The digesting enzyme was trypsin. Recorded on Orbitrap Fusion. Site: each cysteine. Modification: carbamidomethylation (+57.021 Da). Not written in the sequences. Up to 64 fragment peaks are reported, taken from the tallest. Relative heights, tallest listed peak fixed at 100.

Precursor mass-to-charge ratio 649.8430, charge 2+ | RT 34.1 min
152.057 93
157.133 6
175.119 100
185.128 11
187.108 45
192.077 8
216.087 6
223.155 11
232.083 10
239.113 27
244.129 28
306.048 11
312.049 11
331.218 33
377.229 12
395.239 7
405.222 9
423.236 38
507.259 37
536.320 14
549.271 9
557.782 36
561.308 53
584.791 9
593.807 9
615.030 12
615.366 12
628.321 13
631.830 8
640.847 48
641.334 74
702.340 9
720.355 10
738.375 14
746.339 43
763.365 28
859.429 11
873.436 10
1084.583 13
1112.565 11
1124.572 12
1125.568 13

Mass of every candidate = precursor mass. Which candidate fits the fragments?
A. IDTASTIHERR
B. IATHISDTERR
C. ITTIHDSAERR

Final answer: B, IATHISDTERR. Tally of matched b and y ions: 3 for A, 11 for B and 3 for C.

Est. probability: 0.99
Explained peaks:
a2 157.133
y1 175.119
b2 185.128
internal-TH 239.113
y2 331.218
a4 395.239
b4-H2O 405.222
b4 423.236
y8^2 507.259
b5 536.320
y9-NH3^2 549.271
y9^2 557.782
y4 561.308
y10-NH3^2 584.791
prec-H2O^2 640.847
prec-NH3^2 641.334
b7-H2O 720.355
b7 738.375
y6-NH3 746.339
y6 763.365
y7-NH3 859.429
b10 1124.572
b10 M+1 1125.568